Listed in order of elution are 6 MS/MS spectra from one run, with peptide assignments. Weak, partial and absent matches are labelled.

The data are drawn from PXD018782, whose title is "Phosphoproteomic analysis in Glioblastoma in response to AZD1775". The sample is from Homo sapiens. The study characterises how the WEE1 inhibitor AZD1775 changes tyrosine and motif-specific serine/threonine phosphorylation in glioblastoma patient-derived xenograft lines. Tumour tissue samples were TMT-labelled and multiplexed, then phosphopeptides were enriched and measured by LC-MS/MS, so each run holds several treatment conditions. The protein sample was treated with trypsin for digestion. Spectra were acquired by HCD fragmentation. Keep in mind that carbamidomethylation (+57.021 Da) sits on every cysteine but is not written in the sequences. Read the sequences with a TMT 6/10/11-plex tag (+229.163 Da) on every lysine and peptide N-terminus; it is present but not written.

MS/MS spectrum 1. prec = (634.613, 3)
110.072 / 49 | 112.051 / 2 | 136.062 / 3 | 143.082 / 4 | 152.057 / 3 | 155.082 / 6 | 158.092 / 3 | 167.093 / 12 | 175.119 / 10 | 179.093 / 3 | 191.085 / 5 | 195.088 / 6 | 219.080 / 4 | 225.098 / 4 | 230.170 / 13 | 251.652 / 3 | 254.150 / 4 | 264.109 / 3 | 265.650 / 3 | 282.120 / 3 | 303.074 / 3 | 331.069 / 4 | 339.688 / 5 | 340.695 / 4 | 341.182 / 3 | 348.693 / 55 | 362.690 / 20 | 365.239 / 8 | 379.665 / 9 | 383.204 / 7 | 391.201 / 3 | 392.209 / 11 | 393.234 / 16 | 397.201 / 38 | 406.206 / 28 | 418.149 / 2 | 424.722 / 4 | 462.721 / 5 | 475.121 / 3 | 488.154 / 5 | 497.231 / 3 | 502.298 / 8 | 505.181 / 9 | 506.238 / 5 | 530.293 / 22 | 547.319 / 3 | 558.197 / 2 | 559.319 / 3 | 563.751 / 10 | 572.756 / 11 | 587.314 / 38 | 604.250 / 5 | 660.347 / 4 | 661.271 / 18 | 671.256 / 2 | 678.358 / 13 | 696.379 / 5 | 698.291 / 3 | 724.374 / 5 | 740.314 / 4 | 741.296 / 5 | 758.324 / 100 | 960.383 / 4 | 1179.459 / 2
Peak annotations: {"y1": 175.119, "y2": 418.149, "y3": 505.181, "y4": 604.250, "y5": 661.271, "y6": 758.324, "y6++": 379.665, "y8": 960.383, "b1": 393.234, "b2": 530.293, "b2++": 265.650, "b3": 587.314, "b4": 724.374, "b4++": 362.690, "b5++": 406.206, "b8++": 572.756, "y1-NH3": 158.092, "y3-NH3": 488.154, "y6-H2O": 740.314, "y6-NH3": 741.296, "b5-H2O++": 397.201, "b6-H2O++": 462.721, "b7-H2O++": 506.238, "b8-H2O++": 563.751, "a1": 365.239, "a2": 502.298, "a3": 559.319, "a4": 696.379, "int(PG)": 155.082, "int(HG-CO)": 167.093, "int(SM-CO)": 191.085, "int(HG)": 195.088, "int(SM)": 219.080, "int(HS)": 225.098, "int(PGV)": 254.150, "int(GHS-H2O)": 264.109, "int(GHS)": 282.120, "int(SY(ph)-CO)": 303.074, "int(SY(ph))": 331.069, "int(PGVS)": 341.182, "H immonium": 110.072, "intact tag": 230.170}
Best candidate: YHGHSMSDPGVSY(ph)R
Estimated probability: 0.99
Chemical formula: C76[13C]4H118N22[15N]O27PS; Share of listed intensity explained: 78%

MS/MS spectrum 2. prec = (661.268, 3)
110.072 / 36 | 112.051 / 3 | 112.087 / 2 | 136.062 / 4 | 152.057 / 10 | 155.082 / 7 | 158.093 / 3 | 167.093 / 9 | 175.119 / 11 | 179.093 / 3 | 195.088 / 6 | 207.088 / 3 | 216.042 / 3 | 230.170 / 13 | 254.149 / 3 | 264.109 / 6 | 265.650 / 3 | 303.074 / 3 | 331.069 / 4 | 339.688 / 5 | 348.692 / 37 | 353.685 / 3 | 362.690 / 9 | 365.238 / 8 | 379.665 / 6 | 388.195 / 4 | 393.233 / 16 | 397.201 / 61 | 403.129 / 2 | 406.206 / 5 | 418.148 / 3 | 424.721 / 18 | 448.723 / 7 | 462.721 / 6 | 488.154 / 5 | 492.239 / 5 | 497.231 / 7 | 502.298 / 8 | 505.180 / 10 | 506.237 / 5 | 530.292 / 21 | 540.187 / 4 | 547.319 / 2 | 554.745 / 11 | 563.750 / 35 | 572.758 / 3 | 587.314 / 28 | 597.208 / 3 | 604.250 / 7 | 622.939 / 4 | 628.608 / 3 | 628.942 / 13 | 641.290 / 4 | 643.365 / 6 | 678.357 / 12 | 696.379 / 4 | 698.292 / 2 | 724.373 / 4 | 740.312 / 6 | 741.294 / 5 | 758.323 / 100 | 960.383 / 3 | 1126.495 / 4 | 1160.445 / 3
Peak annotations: {"y1": 175.119, "y2": 418.148, "y3": 505.180, "y4": 604.250, "y6": 758.323, "y6++": 379.665, "y8": 960.383, "b1": 393.233, "b2": 530.292, "b2++": 265.650, "b3": 587.314, "b4": 724.373, "b4++": 362.690, "y1-NH3": 158.093, "y3-NH3": 488.154, "y6-H2O": 740.312, "y6-NH3": 741.294, "y10-H3PO4": 1160.445, "b4-H2O++": 353.685, "b5-H3PO4++": 397.201, "b6-H3PO4++": 462.721, "b7-H3PO4++": 506.237, "b8-H3PO4": 1126.495, "b8-H3PO4++": 563.750, "a1": 365.238, "a2": 502.298, "a4": 696.379, "precursor-H3PO4+++": 628.608, "int(PG)": 155.082, "int(HG-CO)": 167.093, "int(HG)": 195.088, "int(PGV)": 254.149, "int(SY(ph)-CO)": 303.074, "int(SY(ph))": 331.069, "H immonium": 110.072, "R-NH3 immonium": 112.087, "Y(ph) immonium": 216.042, "intact tag": 230.170}
Best candidate: YHGHS(ph)MSDPGVSY(ph)R
Estimated probability: 0.98
Chemical formula: C76[13C]4H119N22[15N]O30P2S; Share of listed intensity explained: 72%

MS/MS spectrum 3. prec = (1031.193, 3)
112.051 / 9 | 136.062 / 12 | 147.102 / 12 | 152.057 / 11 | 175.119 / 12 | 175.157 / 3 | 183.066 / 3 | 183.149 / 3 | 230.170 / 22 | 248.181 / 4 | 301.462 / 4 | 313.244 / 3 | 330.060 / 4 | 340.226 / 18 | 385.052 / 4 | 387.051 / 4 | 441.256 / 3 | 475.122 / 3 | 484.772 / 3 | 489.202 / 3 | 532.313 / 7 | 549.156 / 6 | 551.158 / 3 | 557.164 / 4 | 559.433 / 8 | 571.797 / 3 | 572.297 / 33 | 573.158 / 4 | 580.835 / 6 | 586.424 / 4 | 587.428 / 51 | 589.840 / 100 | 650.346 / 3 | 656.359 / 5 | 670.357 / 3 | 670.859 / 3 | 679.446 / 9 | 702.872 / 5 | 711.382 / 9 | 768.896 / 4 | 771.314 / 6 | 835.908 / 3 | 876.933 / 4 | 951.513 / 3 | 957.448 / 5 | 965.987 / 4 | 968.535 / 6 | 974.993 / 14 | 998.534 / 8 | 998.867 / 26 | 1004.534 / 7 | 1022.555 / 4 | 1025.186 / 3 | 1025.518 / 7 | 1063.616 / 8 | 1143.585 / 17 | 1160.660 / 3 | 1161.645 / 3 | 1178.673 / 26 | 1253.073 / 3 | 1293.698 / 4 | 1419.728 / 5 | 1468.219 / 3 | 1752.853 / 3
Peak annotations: {"y1": 175.119, "y3": 679.446, "y3++": 340.226, "y5++": 441.256, "y6": 968.535, "y6++": 484.772, "y8": 1178.673, "y8++": 589.840, "y9": 1293.698, "y10++": 711.382, "y11++": 768.896, "y13": 1752.853, "y13++": 876.933, "y15++": 974.993, "y19++": 1253.073, "b1": 587.428, "b5": 1143.585, "b5++": 572.297, "b7++": 670.357, "b10++": 835.908, "b12++": 957.448, "y6-NH3": 951.513, "y7-H2O": 1063.616, "y7-H2O++": 532.313, "y8-H2O": 1160.660, "y8-NH3": 1161.645, "y8-H2O++": 580.835, "y10-NH3++": 702.872, "y15-H2O++": 965.987, "a1": 559.433, "precursor-H3PO4+++": 998.534, "precursor-H2O+++": 1025.186, "precursor-NH3+++": 1025.518, "int(PTY(ph)D)": 557.164, "intact tag": 230.170, "b7++ iso1": 670.859, "precursor-H3PO4+++ iso1": 998.867}
Best candidate: KPTY(ph)DPVSEDQDPLSSDFKR
Estimated probability: 0.99
Chemical formula: C125[13C]12H215N29[15N]3O46P; Share of listed intensity explained: 77%

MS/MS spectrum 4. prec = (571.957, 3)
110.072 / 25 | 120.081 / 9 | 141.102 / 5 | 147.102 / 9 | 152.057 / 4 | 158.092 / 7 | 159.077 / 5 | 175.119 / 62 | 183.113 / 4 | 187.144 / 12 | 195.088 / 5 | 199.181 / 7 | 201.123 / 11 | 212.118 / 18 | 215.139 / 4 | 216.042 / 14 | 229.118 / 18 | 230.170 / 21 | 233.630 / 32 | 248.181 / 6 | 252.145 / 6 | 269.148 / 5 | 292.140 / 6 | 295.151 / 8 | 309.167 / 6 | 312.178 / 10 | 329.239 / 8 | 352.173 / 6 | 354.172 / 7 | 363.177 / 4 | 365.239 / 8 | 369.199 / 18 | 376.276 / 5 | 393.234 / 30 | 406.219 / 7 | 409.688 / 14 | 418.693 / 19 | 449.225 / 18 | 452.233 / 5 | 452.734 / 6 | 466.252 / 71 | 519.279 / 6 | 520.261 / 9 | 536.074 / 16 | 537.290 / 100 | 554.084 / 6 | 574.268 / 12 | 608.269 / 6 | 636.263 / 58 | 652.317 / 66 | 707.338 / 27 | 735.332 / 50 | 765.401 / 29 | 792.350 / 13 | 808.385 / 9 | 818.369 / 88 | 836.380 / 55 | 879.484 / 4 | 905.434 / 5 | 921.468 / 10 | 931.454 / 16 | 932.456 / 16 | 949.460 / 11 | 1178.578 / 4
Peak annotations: {"y1": 175.119, "y2": 312.178, "y3": 369.199, "y4": 466.252, "y4++": 233.630, "y5": 537.290, "y5++": 269.148, "y6": 652.317, "y7": 765.401, "b1": 393.234, "b2": 636.263, "b3": 735.332, "b4": 836.380, "b5": 949.460, "y1-NH3": 158.092, "y2-NH3": 295.151, "y3-NH3": 352.173, "y4-NH3": 449.225, "y5-NH3": 520.261, "b4-H2O": 818.369, "b5-H2O": 931.454, "a1": 365.239, "a2": 608.269, "a3": 707.338, "a4": 808.385, "a5": 921.468, "int(VT-H2O)": 183.113, "int(TI-CO)": 187.144, "int(GH)": 195.088, "int(VT)": 201.123, "int(TI)": 215.139, "int(ID)": 229.118, "int(PGH)": 292.140, "int(APGH)": 363.177, "H immonium": 110.072, "Y(ph) immonium": 216.042, "intact tag": 230.170, "b5-H2O iso1": 932.456}
Best candidate: YY(ph)VTIIDAPGHR
Estimated probability: 0.90
Other possibilities: Y(ph)YVTIIDAPGHR 0.10
Chemical formula: C73[13C]4H118N18[15N]O23P; Share of listed intensity explained: 82%

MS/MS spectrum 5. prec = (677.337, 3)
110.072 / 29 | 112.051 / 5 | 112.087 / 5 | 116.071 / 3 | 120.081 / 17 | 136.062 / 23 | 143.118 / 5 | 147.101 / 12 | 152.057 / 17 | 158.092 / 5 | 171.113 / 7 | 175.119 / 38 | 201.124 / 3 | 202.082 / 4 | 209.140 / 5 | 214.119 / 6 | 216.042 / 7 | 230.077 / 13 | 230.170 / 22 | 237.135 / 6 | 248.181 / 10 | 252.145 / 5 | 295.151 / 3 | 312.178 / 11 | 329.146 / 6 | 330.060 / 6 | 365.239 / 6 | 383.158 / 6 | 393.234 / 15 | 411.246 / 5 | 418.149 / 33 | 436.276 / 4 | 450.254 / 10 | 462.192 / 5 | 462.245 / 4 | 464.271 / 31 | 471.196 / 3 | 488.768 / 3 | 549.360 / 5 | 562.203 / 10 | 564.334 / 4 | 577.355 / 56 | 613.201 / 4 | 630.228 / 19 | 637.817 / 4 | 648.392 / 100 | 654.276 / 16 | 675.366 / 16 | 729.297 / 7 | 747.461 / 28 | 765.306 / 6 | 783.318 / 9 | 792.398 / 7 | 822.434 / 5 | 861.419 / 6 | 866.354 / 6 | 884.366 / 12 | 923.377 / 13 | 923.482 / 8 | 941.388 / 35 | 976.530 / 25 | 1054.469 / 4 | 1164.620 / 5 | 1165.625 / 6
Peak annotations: {"y1": 175.119, "y2": 312.178, "y3": 411.246, "y4": 654.276, "y5": 783.318, "y6": 884.366, "y7": 941.388, "y7++": 471.196, "y8": 1054.469, "b1": 393.234, "b2": 464.271, "b3": 577.355, "b4": 648.392, "b5": 747.461, "b7": 976.530, "y1-NH3": 158.092, "y2-NH3": 295.151, "y5-H2O": 765.306, "y5-H2O++": 383.158, "y6-H2O": 866.354, "y7-H2O": 923.377, "y7-H2O++": 462.192, "a1": 365.239, "a2": 436.276, "a3": 549.360, "int(AV-CO)": 143.118, "int(AV)": 171.113, "int(ND-CO)": 202.082, "int(VH-CO)": 209.140, "int(VN)": 214.119, "int(ND)": 230.077, "int(VH)": 237.135, "int(VND)": 329.146, "H immonium": 110.072, "R-NH3 immonium": 112.087, "Y(ph) immonium": 216.042, "intact tag": 230.170}
Best candidate: YAIAVNDLGTEY(ph)VHR
Estimated probability: 0.99
Chemical formula: C85[13C]4H138N22[15N]O29P; Share of listed intensity explained: 69%

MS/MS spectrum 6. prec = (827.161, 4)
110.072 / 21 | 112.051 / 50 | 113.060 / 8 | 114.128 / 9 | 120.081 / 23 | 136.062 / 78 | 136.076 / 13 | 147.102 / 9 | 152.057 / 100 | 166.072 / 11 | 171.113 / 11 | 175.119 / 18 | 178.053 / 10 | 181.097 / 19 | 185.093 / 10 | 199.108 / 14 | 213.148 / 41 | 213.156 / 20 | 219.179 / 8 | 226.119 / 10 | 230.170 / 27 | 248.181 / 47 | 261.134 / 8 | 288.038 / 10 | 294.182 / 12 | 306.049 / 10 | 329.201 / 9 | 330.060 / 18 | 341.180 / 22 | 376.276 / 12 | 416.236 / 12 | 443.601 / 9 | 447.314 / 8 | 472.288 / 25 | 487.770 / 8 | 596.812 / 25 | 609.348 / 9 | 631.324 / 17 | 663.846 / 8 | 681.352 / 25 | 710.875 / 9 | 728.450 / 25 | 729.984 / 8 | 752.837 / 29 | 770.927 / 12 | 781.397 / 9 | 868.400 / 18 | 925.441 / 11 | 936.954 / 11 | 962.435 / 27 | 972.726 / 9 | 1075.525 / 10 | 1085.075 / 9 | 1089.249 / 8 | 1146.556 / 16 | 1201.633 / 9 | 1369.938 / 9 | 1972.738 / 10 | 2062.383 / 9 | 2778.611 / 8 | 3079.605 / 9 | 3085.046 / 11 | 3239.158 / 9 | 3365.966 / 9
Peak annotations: {"y1": 175.119, "y4": 472.288, "y8": 962.435, "y9": 1075.525, "y10": 1146.556, "b2": 416.236, "b4": 681.352, "b4++": 341.180, "b9++": 596.812, "b13++": 868.400, "b7-H2O++": 487.770, "b10-H2O++": 631.324, "b11-H2O++": 752.837, "H immonium": 110.072, "Y immonium": 136.076, "intact tag": 230.170}
Best candidate: ADHQPLTEASY(ph)VNLPTIALCNTDSPLR
Estimated probability: 0.80
Other possibilities: ADHQPLTEAS(ph)YVNLPTIALCNTDSPLR 0.05